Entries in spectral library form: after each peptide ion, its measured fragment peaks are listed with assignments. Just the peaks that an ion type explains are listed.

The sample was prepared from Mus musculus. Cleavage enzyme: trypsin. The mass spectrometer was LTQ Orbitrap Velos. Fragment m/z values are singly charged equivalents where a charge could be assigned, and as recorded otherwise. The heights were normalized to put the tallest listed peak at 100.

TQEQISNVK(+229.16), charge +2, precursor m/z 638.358
101.071|8 imm Q, 202.119|8 a2, 230.114|82 b2, 230.171|38 cleaved tag, 240.099|11 internal QE-H2O, 258.109|19 internal QE
359.157|28 b3, 376.277|49 y1, 475.348|17 y2, 487.217|7 b4, 589.388|20 y3, 676.421|100 y4
789.510|33 y5, 1046.612|7 y7
Est. probability: 0.99

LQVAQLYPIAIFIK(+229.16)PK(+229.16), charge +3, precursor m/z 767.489
101.073|7 imm Q, 214.160|8 a2, 225.126|7 b2-NH3, 230.173|9 cleaved tag, 242.154|72 b2, 282.187|11 internal PIA
299.178|17 internal QVA, 313.191|10 internal AQL, 341.224|23 b3, 412.262|14 b4, 473.337|36 y2, 943.685|10 y4
1090.751|20 y5, 1485.027|100 y9, 1648.084|41 y10, 1761.173|12 y11
Est. probability: 0.99